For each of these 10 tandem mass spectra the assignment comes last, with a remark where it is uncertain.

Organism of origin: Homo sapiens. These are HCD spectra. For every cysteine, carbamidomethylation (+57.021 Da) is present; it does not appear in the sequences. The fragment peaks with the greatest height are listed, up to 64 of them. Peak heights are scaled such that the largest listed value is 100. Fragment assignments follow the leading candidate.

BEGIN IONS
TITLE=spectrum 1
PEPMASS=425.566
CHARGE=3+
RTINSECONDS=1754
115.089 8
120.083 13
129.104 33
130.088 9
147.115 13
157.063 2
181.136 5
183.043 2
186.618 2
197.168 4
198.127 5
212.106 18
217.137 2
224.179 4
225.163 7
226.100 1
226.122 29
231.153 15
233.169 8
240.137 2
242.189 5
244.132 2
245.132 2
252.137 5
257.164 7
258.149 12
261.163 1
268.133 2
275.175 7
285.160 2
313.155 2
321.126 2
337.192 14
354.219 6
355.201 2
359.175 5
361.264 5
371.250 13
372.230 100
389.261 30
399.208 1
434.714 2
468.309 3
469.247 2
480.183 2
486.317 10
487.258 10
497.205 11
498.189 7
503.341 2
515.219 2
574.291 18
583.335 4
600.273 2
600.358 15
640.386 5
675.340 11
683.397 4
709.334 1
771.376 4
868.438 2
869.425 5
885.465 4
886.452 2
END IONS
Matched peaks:
imm(F) 120.08
y1-H2O 129.10
y1-NH3 130.09
y1 147.12
y3^2 186.62
internal-PQ-CO 198.13
internal-PN 212.11
internal-FP-CO 217.14
b2-H2O 224.18
b2-NH3 225.16
internal-PQ 226.12
internal-LF-CO 233.17
b2 242.19
y4^2 244.13
internal-FP 245.13
y2-H2O 257.16
y2-NH3 258.15
internal-LF 261.16
y2 275.18
internal-PNT 313.16
y3-H2O 354.22
y3-NH3 355.20
internal-FPN 359.18
a3 361.26
b3-H2O 371.25
y3 372.23
b3 389.26
y8-H2O^2 434.71
y4-H2O 469.25
b4 486.32
y4 487.26
internal-PNTSD 515.22
y5 574.29
b5-NH3 583.34
b5 600.36
y6 675.34
b6-H2O 683.40
y7-H2O 771.38
b8-H2O 885.47
Candidate sequences:
#1 KLFPNTSDPQK: firm

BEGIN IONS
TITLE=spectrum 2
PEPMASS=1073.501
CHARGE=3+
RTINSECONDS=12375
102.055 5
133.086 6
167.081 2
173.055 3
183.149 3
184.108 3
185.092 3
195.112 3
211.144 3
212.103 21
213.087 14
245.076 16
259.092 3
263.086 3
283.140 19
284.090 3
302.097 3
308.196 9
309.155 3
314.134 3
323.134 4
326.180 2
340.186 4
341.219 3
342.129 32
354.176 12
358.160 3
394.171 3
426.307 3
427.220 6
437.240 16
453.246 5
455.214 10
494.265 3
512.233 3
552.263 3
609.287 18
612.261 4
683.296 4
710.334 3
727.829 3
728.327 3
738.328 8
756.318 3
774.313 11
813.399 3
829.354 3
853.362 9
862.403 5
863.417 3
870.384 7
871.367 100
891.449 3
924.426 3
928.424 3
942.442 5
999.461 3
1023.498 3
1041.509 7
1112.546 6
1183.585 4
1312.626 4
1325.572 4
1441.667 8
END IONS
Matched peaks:
imm(E) 102.06
y2-H2O 245.08
y2 263.09
internal-PNA 283.14
internal-EGD-H2O 284.09
internal-EGD 302.10
internal-IPP 308.20
internal-EIP 340.19
b4 341.22
internal-PDE 342.13
internal-PNAA 354.18
internal-IDE 358.16
internal-EIPP 437.24
internal-PNAAV 453.25
internal-PDEI 455.21
internal-PLEGD 512.23
internal-PDEIP 552.26
internal-PPLEGD 609.29
y7 774.31
b8 813.40
y8-H2O 853.36
y8 871.37
b9-H2O 924.43
b9 942.44
b10-H2O 1023.50
b10 1041.51
b11 1112.55
b12 1183.59
b13 1312.63
y12 1325.57
b14 1441.67
Candidate sequences:
#1 LGLGIDEDEVAAEEPNAAVPDEIPPLEGDED: good

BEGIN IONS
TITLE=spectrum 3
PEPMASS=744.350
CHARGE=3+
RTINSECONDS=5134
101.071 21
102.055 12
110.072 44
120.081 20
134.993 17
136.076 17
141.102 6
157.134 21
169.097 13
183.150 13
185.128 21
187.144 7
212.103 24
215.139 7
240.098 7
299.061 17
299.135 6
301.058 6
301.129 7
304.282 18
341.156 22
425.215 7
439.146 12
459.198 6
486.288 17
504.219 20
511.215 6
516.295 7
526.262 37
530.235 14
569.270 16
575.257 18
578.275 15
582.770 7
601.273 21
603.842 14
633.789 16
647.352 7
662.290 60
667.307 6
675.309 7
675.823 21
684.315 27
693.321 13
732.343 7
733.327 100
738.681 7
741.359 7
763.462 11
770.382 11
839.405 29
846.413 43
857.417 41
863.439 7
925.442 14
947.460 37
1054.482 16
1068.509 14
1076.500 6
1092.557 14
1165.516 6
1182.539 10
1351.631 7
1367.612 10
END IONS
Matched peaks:
imm(E) 102.06
imm(H) 110.07
imm(F) 120.08
imm(Y) 136.08
internal-LA-CO 157.13
internal-LA 185.13
internal-TL-CO 187.14
internal-PN 212.10
internal-TL 215.14
internal-SPN 299.14
internal-YH 301.13
y3 341.16
b4 425.22
internal-SAYH 459.20
y4 504.22
b5 526.26
b11-H2O^2 569.27
y5 575.26
b11^2 578.28
b12-H2O^2 633.79
y6 662.29
b13-H2O^2 684.32
b13^2 693.32
y7 733.33
precursor-NH3^3 738.68
b7 770.38
b8-H2O 839.41
y8 846.41
b8 857.42
y9 947.46
b10 1068.51
y10 1076.50
b13-H2O 1367.61
Candidate sequences:
#1 SSLHTPFSPNSETLASAYHAN: firm

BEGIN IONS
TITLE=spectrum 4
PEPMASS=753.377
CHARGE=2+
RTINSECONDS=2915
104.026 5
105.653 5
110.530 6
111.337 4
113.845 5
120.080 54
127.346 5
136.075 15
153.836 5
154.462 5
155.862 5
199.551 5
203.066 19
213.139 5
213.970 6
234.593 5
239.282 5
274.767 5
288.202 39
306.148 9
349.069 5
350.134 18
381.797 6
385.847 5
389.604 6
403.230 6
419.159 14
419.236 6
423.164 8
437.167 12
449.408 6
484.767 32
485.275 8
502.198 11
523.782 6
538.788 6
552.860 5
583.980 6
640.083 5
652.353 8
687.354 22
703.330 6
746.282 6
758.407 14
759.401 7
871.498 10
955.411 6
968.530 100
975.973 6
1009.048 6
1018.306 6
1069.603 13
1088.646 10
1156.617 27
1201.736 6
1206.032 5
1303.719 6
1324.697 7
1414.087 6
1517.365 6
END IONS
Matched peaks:
imm(F) 120.08
b2 203.07
y2 288.20
b3 350.13
y3 403.23
b4-H2O 419.16
b4 437.17
y8^2 484.77
y5 687.35
y8 968.53
y10 1156.62
Candidate sequences:
#1 SDFSTPLAHFDLR: good

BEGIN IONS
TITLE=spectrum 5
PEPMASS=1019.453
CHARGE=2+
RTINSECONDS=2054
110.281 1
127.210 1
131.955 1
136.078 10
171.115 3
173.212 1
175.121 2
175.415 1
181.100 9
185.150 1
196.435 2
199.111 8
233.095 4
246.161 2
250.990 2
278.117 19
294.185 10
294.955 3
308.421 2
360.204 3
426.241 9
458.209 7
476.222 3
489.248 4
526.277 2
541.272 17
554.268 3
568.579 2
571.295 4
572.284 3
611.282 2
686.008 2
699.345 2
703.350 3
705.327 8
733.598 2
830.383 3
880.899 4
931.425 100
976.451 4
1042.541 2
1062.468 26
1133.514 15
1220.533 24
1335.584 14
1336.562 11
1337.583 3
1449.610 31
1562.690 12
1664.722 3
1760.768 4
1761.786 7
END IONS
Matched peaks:
imm(Y) 136.08
internal-PT-CO 171.12
y1 175.12
internal-PT-H2O 181.10
internal-PT 199.11
y2 246.16
b2 278.12
y3 360.20
internal-NPTL 426.24
b4-H2O 458.21
b4 476.22
y4 489.25
internal-PTLND 541.27
b5-H2O 571.30
b5-NH3 572.28
b6 703.35
y6 705.33
y16^2 880.90
y8 931.43
b9 976.45
y9 1062.47
y10 1133.51
y11 1220.53
y13 1449.61
y14 1562.69
Candidate sequences:
#1 YNPTLNDSAMPESEENAR: firm

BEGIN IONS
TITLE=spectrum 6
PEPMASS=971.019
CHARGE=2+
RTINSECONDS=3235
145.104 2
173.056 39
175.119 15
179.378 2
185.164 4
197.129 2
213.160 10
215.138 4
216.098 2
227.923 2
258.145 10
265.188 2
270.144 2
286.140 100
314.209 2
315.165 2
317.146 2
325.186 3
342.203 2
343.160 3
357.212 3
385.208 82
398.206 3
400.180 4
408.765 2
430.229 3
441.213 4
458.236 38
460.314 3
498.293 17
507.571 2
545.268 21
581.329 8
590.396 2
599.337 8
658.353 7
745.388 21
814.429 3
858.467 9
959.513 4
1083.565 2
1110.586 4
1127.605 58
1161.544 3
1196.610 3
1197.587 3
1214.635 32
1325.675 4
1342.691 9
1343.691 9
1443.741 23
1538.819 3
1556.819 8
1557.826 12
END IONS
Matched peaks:
b1 173.06
y1 175.12
internal-IV-CO 185.16
internal-LT-H2O 197.13
internal-IV 213.16
internal-LT 215.14
internal-QS 216.10
a2 258.15
internal-PAT 270.14
b2 286.14
internal-VLT 314.21
internal-TQS 317.15
a3 357.21
b3 385.21
internal-LTQS 430.23
y4-NH3 441.21
y4 458.24
b4 498.29
y5 545.27
b5-H2O 581.33
b5 599.34
y6 658.35
y7 745.39
b7 814.43
y8 858.47
y9 959.51
b10 1083.57
y11-NH3 1110.59
y11 1127.61
y12 1214.64
y13-NH3 1325.68
y13 1342.69
y13 iso1 1343.69
y14 1443.74
y15-H2O 1538.82
y15 1556.82
y15 iso1 1557.83
Candidate sequences:
#1 (+43.01)-EIVLTQSPATLSLSPGER: firm

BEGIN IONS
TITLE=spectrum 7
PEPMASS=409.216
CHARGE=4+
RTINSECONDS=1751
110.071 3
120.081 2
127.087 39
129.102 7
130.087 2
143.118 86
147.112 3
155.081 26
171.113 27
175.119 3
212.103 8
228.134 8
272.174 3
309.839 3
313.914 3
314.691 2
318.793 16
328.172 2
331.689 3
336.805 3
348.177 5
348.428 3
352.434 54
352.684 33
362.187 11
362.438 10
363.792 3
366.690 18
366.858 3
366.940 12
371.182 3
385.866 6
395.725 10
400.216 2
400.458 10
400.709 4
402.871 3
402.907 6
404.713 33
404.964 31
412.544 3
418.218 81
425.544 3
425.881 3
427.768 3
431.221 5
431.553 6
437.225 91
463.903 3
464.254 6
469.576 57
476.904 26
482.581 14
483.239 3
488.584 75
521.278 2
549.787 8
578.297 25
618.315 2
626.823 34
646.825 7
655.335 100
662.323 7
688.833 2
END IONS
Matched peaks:
imm(H) 110.07
internal-GP-CO 127.09
a2 143.12
internal-GP 155.08
b2 171.11
y1 175.12
internal-GPG 212.10
b3 228.13
y2 272.17
y8^3 309.84
y14^4 352.43
y14^4 iso1 352.68
y15^4 366.69
y10^3 366.86
y15^4 iso1 366.94
y11^3 385.87
y7^2 395.73
precursor-H2O^4 404.71
precursor-H2O^4 iso1 404.96
y12^3 418.22
y13^3 437.23
y8^2 464.25
y14^3 469.58
y15^3 488.58
y9^2 521.28
y10^2 549.79
y11^2 578.30
y12-NH3^2 618.32
y12^2 626.82
y13-NH3^2 646.83
y13^2 655.34
Candidate sequences:
#1 GLGPGPGGNHGAPHRPR: firm

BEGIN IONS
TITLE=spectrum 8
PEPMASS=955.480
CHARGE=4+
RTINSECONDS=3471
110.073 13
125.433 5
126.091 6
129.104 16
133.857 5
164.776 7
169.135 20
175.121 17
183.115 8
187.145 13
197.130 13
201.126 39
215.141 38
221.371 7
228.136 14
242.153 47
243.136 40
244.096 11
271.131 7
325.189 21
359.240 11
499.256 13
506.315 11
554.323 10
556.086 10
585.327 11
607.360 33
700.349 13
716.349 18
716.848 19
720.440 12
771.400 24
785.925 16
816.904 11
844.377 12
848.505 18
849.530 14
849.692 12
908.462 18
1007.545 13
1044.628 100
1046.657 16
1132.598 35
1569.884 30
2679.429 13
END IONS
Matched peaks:
y1 175.12
internal-PVQ 325.19
y3 359.24
y4 506.32
y5 607.36
y6 720.44
y7 848.51
y9 1044.63
Candidate sequences:
#1 N(+0.98)GNIKLSQTSNVDKEEEAVTIEMNEPVQLTFALR: speculative
#2 NGNIKLSQTSNVDKEEEAVTIEMNEPVQLTFALR as its M+1 isotope: speculative
#3 NGN(+0.98)IKLSQTSNVDKEEEAVTIEMNEPVQLTFALR: speculative

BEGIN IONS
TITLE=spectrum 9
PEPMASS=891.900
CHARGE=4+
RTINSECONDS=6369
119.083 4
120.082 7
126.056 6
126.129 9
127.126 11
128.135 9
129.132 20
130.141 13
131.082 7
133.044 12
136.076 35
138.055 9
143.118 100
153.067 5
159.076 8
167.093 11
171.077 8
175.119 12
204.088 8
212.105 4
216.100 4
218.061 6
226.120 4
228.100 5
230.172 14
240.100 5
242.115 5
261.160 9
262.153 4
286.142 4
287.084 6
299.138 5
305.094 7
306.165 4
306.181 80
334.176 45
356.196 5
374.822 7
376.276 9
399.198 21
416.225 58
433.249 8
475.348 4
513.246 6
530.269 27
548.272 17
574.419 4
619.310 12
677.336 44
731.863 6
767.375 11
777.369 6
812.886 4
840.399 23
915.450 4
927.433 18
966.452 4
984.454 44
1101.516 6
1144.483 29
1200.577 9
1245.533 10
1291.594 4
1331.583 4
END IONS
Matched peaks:
imm(F) 120.08
imm(C(cam)) 133.04
imm(Y) 136.08
y1 175.12
internal-SAG 216.10
internal-PGS 242.12
y2 262.15
internal-VDA 286.14
internal-CGS-H2O 287.08
internal-CGS 305.09
y4-NH3 399.20
y4 416.23
y5-NH3 513.25
y5 530.27
y6 677.34
y7 840.40
b16^2 915.45
y8 927.43
y9-H2O 966.45
y9 984.45
y10 1144.48
y11 1245.53
Candidate sequences:
#1 RIYVDAVINHM(+15.99)CGNAVSAGTSSTCGSYFNPGSR: good

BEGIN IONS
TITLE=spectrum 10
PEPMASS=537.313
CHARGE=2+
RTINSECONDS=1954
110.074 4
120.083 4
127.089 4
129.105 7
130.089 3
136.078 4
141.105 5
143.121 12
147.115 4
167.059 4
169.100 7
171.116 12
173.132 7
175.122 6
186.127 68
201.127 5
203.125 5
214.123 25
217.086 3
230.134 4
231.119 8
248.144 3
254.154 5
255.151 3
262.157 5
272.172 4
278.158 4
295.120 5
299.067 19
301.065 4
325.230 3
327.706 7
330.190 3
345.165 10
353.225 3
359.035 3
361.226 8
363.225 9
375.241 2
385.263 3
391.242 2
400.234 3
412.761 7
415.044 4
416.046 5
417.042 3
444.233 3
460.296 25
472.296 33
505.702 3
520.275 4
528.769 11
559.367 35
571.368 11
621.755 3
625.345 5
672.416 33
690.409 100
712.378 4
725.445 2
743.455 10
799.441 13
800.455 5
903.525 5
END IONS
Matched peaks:
a1 143.12
b1 171.12
y1 175.12
y2 262.16
internal-VMV 330.19
internal-NVM 345.17
y3 361.23
internal-NVMV 444.23
y4 460.30
y5 559.37
y6 690.41
y8 903.53
Candidate sequences:
#1 (+42.01)-KNVMVVVSR: firm